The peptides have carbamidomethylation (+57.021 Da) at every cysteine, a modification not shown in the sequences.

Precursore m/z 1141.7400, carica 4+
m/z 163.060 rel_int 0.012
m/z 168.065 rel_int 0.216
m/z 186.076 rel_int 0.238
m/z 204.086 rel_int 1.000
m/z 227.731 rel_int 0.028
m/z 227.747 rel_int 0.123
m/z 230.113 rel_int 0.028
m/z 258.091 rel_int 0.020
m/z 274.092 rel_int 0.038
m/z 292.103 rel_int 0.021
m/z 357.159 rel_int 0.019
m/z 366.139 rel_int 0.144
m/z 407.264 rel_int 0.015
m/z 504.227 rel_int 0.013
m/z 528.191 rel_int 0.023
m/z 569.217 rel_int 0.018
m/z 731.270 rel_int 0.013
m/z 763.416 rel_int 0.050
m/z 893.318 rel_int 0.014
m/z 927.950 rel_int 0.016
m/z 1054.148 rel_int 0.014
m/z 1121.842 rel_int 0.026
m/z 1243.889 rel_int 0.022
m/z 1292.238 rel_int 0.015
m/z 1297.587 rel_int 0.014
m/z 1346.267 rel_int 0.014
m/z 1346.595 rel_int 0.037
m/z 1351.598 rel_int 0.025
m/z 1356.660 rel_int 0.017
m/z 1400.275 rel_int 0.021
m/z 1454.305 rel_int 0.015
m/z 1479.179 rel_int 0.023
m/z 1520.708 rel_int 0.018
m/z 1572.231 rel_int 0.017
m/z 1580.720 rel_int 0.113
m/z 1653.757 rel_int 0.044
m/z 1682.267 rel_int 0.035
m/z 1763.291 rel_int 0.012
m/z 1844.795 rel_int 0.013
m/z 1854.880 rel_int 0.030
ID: not identified
Neutral mass: 4562.931 Da

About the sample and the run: Peptides were produced with trypsin as the protease. The method of fragmentation was HCD.